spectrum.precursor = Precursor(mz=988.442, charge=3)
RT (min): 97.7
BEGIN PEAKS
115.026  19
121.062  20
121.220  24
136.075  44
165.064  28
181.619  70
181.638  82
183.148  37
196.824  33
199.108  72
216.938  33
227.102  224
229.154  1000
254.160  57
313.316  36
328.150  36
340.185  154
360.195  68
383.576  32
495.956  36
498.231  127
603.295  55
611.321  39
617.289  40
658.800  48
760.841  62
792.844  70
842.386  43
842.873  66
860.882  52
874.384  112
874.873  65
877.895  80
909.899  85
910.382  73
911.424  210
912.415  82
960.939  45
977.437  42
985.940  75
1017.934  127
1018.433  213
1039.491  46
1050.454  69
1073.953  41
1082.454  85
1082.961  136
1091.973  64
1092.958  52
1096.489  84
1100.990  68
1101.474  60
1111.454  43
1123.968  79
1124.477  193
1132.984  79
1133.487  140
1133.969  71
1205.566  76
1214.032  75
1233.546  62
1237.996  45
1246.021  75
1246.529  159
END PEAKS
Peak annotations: 229.154 y2, 360.195 y3, 254.160 b2, 498.231 b4, 611.321 b5, 911.424 b9, 1039.491 b10, 1096.489 b11, 1233.546 b12, 617.289 b12++, 792.844 b15++, 874.384 b16++, 909.899 b17++, 1017.934 b19++, 1082.454 b20++, 1132.984 b21++, 1246.021 b23++, 1018.433 y18-NH3++, 1073.953 b20-NH3++, 1123.968 b21-H2O++, 1124.477 b21-NH3++, 1205.566 a12, 199.108 internal TP, 227.102 internal PE, 328.150 internal ETP, 340.185 internal PEL, 136.075 imm. Y, 1082.961 b20++ isotope, 1133.487 b21++ isotope, 1246.529 b23++ isotope
Match: RPEDIGAGDQGHM[Oxidation]FGYATDETPELMPL
Match confidence: 99%
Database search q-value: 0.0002
Termini: one end was not made by the enzyme

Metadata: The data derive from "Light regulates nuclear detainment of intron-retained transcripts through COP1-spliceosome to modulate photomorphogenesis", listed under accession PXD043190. Sample organism: Arabidopsis thaliana. The sample: genotype: DCS2 overexpression (YFP tag); treatment: immunoprecipitation bait DCS2 (YFP tag). Protease: trypsin. Mass spectrometer: Orbitrap Fusion. Fragmentation method: HCD.